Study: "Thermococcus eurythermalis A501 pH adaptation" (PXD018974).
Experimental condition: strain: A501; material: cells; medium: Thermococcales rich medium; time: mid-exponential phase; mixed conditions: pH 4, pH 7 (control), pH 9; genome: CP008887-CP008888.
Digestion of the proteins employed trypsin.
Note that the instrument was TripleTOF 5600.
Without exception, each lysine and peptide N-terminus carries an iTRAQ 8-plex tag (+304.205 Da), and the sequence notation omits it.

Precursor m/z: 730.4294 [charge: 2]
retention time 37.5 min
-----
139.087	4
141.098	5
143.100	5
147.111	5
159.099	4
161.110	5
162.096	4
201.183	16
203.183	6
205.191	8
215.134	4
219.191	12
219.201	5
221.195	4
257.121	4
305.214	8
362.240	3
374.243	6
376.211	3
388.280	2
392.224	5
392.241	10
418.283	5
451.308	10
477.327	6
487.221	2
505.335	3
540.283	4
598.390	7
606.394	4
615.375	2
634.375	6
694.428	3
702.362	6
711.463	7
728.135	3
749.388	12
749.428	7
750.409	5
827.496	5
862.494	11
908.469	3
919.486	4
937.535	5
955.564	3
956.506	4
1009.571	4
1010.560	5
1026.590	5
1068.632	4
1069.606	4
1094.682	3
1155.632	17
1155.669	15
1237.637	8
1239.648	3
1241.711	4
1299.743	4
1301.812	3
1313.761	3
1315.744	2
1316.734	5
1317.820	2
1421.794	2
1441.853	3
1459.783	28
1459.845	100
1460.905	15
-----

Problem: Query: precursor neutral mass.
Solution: Multiplying (m/z − 1.00728) by 2 gives a neutral mass of 1458.844 Da.

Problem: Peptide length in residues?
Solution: The peptide has 7 residues.

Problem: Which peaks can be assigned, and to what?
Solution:
y1 +K	451.308
y2 +F	598.390
y3 +I	711.463
y5 +ED	955.564
y6 +L	1068.632
b1 +S	392.241
b2 +L	505.335
b3 +E	634.375
b4 +D	749.388
b5 +I	862.494
b6 +F	1009.571
y3-NH3	694.428
y5-H2O	937.535
a2	477.327
a3	606.394
cleaved tag	305.214
b6 isotope	1010.560

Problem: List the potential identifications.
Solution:
1. SLEDIFK	0.99